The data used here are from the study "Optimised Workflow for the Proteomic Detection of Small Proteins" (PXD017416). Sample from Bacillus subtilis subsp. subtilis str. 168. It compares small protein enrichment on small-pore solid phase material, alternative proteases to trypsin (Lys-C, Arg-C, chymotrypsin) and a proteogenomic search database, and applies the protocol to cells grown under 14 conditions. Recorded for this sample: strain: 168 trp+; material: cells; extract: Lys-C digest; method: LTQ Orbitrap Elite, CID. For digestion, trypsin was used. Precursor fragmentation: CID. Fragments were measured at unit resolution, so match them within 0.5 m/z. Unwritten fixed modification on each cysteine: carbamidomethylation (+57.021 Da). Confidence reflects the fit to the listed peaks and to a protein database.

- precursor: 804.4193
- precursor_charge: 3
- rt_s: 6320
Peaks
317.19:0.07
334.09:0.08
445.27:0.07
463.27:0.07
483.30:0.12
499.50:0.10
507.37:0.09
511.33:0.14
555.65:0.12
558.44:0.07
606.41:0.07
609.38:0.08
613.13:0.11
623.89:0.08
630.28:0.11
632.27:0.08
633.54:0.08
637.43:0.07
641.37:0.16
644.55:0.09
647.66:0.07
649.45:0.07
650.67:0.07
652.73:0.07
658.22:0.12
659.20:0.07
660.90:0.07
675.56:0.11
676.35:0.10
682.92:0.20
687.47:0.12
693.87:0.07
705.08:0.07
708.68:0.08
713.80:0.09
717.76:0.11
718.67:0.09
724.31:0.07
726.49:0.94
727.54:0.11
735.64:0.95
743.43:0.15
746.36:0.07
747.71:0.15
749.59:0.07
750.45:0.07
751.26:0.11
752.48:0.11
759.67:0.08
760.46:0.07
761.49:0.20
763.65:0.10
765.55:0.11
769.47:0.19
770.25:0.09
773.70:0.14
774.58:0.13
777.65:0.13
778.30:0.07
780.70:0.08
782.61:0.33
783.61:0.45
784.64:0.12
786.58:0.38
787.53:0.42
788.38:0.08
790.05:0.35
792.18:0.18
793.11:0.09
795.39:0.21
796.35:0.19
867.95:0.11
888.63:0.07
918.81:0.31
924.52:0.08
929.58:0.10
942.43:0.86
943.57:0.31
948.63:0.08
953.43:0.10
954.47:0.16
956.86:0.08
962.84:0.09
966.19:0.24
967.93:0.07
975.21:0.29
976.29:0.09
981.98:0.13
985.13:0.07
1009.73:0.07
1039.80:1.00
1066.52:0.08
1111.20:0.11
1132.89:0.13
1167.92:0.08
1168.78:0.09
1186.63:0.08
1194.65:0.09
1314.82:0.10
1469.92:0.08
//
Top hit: HINRVVYDITSK[+43.0058]PPATIEWE - 0.90
Molecular formula: C109H167N29O33
Precursor error: +3.3 ppm
Bond coverage: 10 of 19
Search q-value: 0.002
Source protein: GMP synthase [glutamine-hydrolyzing] (guaA, P29727)
Residues: 494-513
Organism: Bacillus subtilis
Order not shown by the fragments: H1-Y7, I9-T10, S11-K12, P14-A15
Marked peaks: y2 = 334.09; y3 = 463.27; y8 = 942.43; y13++ = 765.55; b8++ = 499.50; b10++ = 606.41; b12 = 1469.92; b12++ = 735.64; b13++ = 783.61; b15++ = 867.95; b16++ = 918.81; b17++ = 975.21; b18++ = 1039.80; b19++ = 1132.89; y3-H2O = 445.27; y8-H2O = 924.52; b12-H2O++ = 726.49; b17-H2O++ = 966.19; b14+++ or b9++ = 555.65; y8 isotope = 943.57